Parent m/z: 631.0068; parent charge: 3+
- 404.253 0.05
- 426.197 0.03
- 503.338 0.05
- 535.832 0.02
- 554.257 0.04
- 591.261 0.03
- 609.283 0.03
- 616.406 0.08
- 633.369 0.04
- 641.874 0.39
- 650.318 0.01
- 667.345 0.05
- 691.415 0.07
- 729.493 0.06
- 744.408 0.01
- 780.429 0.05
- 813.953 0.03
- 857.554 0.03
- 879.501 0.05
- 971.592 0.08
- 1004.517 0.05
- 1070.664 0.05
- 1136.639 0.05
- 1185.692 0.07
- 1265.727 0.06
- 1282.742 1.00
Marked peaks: y3 = 404.253, y5 = 616.406, y6 = 729.493, y7 = 857.554, y8 = 971.592, y9 = 1070.664, y9^2 = 535.832, y10 = 1185.692, y11 = 1282.742, y11^2 = 641.874, y12^2 = 691.415, y15^2 = 813.953, y11-17 = 1265.727, y11-17^2 = 633.369, b6-18 = 591.261, internal-PDVNQ = 554.257, internal-PDVNQI = 667.345
First choice: YTGGMVPDVNQIIVKEK (99%)
Calculated mass: 1889.9921 Da; Precursor error: +3.4 ppm; Intensity explained: 87%; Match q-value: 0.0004

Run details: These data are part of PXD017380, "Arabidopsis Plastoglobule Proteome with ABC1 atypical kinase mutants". Taxonomy: Arabidopsis thaliana. The proteins had been digested by trypsin. Note that the instrument was Q Exactive.